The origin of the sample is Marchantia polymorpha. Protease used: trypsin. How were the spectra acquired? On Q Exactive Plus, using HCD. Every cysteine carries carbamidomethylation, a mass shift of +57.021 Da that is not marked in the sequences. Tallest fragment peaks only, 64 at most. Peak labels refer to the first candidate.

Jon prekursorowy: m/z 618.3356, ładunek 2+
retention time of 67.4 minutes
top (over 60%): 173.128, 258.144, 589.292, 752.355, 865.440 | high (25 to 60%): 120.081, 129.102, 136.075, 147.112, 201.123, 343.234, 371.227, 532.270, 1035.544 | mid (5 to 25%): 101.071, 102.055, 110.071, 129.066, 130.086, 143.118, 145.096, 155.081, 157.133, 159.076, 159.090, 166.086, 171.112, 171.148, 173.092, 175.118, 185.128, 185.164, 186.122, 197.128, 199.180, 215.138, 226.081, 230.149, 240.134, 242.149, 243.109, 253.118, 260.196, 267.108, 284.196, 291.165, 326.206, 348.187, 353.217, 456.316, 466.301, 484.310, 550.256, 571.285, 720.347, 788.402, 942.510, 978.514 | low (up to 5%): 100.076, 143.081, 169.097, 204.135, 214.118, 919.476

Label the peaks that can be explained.
mz,ion
129.102,y1-H2O
130.086,y1-NH3
136.075,imm(Y)
143.118,internal LG-CO
147.112,y1
155.081,internal GP
171.112,internal LG
173.128,a2
186.122,y2-H2O
201.123,b2
204.135,y2
230.149,a3
240.134,b3-H2O
258.144,b3
284.196,internal LGL
291.165,y3
343.234,a4
348.187,y4
353.217,b4-H2O
371.227,b4
456.316,a5
466.301,b5-H2O
484.310,b5
532.270,y6
571.285,y7-H2O
589.292,y7
752.355,y8
865.440,y9
978.514,y10
1035.544,y11

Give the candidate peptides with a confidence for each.
SLGLLYGPSGSGK
Match confidence: 0.99

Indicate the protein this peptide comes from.
ABC transporter domain-containing protein (AXG93_4031s1360, A0A176WDU5), residues 117 to 129.

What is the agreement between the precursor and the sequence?
The expected m/z is 618.3352, making the error +0.7 ppm.